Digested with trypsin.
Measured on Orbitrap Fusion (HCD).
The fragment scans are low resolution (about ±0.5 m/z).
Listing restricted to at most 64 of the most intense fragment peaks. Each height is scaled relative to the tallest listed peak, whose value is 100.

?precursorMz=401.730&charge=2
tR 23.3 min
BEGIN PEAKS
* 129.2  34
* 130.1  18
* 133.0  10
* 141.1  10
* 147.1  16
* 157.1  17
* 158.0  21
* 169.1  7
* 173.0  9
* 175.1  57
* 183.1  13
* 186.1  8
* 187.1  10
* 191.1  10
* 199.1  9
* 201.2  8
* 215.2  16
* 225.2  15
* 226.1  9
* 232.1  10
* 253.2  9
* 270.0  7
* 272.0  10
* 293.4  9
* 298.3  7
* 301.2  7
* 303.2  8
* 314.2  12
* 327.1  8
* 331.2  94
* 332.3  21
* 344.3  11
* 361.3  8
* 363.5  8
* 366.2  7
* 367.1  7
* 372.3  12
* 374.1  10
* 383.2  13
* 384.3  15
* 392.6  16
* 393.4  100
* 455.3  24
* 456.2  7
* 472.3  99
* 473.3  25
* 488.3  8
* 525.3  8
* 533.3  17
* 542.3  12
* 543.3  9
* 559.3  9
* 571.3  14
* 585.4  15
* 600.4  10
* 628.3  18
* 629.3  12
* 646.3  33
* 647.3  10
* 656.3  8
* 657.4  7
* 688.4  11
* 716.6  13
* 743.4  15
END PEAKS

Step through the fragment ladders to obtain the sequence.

For precursor m/z 401.730 and charge 2+: neutral mass 801.445 Da.

The y ions, taken from the C-terminus, build up from water plus a proton (19.018):
y1 175.1: +156.1 = R
y2 232.1: +57.0 = G
y3 331.2: +99.1 = V
y5 533.3: +202.1 = perhaps A + M, or D + S, or T + T (order unknown)
y6 646.3: +113.0 = L/I
Remainder from the last y ion to MH+: 156.2 = R

The b ions, taken from the N-terminus, build up from a proton (1.007):
b ion 472.3: +471.3 = an unread stretch
b ion 571.3: +99.0 = V
b ion 628.3: +57.0 = G
How far from the last b ion to MH+ minus water? 156.1 = R

From these steps alone: RL<202.1>VGR. Any L could be I.

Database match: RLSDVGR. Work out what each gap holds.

The gap of 202.1 is SD, calculated 202.059.
Whole peptide: calculated 801.446 Da, measured 801.445.

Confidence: 0.99
Peak labels: 472.3 (b(4)) | 331.2 (y(3)) | 175.1 (y(1)) | 129.2 (a(1)) | 646.3 (y(6)) | 473.3 (b(4) iso1) | 628.3 (b(6)) | 533.3 (y(5)) | 571.3 (b(5)) | 314.2 (y(3)-NH3) | 232.1 (y(2)) | 647.3 (y(6) iso1) | 253.2 (b(2)-NH3)